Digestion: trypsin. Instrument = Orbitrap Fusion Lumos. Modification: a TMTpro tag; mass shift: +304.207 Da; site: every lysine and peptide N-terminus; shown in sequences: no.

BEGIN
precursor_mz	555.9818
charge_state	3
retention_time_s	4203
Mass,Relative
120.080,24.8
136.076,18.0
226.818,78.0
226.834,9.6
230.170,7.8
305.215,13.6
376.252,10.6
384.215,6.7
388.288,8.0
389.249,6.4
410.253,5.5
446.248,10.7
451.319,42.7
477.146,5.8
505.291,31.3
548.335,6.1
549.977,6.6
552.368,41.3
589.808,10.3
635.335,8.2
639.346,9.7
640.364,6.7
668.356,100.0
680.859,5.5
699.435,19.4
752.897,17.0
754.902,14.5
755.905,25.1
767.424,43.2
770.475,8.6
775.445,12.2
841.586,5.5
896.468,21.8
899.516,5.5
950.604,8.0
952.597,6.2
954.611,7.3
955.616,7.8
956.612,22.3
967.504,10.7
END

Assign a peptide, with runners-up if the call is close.
AEYVEAFTK
Assignment confidence: confident
Next best: none in contention

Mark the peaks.
y1	451.319
y2	552.368
y3	699.435
y4	770.475
y5	899.516
b1	376.252
b2	505.291
b3	668.356
b4	767.424
b5	896.468
b6	967.504
a3	640.364
precursor-H2O+++	549.977
immonium F	120.080
immonium Y	136.076
tag ion	305.215